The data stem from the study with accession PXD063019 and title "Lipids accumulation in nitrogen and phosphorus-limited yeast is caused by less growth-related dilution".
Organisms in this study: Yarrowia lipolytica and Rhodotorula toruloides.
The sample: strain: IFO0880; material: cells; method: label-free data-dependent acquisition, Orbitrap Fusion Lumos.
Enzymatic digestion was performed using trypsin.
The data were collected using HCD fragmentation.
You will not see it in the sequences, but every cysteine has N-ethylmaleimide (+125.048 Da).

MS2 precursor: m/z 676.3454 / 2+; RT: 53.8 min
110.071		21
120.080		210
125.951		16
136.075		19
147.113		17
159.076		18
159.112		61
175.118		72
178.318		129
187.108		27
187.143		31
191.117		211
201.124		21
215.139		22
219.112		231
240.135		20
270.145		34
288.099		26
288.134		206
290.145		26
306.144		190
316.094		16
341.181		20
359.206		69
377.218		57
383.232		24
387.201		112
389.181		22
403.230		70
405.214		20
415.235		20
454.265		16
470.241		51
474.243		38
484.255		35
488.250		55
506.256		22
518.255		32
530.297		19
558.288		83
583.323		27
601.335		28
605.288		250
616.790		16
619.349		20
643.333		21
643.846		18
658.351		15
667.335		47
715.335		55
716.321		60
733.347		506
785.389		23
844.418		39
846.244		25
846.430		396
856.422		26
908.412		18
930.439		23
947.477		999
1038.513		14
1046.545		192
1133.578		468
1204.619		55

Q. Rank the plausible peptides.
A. FASVTIQSDLDR [0.99]

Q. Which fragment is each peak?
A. 120.080 [F immonium], 159.076 [internal-AS], 159.112 [internal-SV-28], 175.118 [y1], 187.108 [internal-SV], 187.143 [internal-TI-28], 191.117 [a2], 201.124 [internal-VT], 215.139 [internal-TI], 219.112 [b2], 288.134 [b3-18], 290.145 [y2], 306.144 [b3], 377.218 [a4], 387.201 [b4-18], 403.230 [y3], 405.214 [b4], 474.243 [y8^2], 488.250 [b5-18], 506.256 [b5], 518.255 [y4], 558.288 [y10-18^2], 601.335 [b6-18], 605.288 [y5], 619.349 [b6], 667.335 [precursor-18^2], 715.335 [y6-18], 716.321 [y6-17], 733.347 [y6], 846.430 [y7], 947.477 [y8], 1046.545 [y9], 1133.578 [y10], 1204.619 [y11]

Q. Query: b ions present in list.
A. b2, b3, b4, b5 and b6.

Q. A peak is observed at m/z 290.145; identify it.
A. Ion: y2. m/z: 290.145. Corresponds to the last 2 residues (DR), charge 1+.

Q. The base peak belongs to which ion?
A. What appears at m/z 947.477 is y8, namely the last 8 residues (TIQSDLDR), charge 1+.